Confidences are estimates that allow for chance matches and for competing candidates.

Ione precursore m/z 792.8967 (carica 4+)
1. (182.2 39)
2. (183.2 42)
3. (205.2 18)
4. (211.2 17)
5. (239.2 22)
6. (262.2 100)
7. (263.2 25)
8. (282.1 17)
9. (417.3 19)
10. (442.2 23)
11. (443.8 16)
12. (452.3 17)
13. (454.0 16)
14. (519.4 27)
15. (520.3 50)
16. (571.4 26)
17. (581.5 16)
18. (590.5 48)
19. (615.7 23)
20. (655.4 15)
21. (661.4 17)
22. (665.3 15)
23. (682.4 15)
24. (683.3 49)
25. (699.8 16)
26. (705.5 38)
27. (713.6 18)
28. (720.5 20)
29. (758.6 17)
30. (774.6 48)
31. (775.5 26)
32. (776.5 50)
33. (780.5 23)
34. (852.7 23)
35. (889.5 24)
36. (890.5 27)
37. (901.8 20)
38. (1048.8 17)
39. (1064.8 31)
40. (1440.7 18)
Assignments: 519.4 is y5, 590.5 is y6, 705.5 is y7, 776.5 is y8, 889.5 is y9, 571.4 is b10 2+, 1440.7 is b13, 1048.8 is b20 2+, 713.6 is y15-H2O 2+
Peptide candidates:
- VYVPHGM(ox)NVQVAEGEVIEAGALLADASEGAR [strong]
Calculated mass: 3167.5557 Da
Error: +0.6 ppm
Matched intensity: 24%
Cleavages seen: 8 of 30
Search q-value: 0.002
Protein's organism: Deinococcus radiodurans
Precursor neutral mass: 3167.558 Da
Stretches of unproven order: V1-Q10, V11-E13, G14-G20, A21-L22, S27-R31

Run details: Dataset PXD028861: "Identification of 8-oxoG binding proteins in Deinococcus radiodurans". In terms of species, the sample is from Deinococcus radiodurans R1 = ATCC 13939 = DSM 20539. Conditions of this sample: strain: R1 (ATCC 13939); material: whole-cell lysate; genotype: wild type; treatment: 8-oxoG-modified RNA bait; medium: TGY; time: harvested at OD600 0.8; extract: RNA affinity pull-down eluate. For digestion, trypsin was used. Which fragmentation method? HCD. The fragment scans are low resolution (about ±0.5 m/z).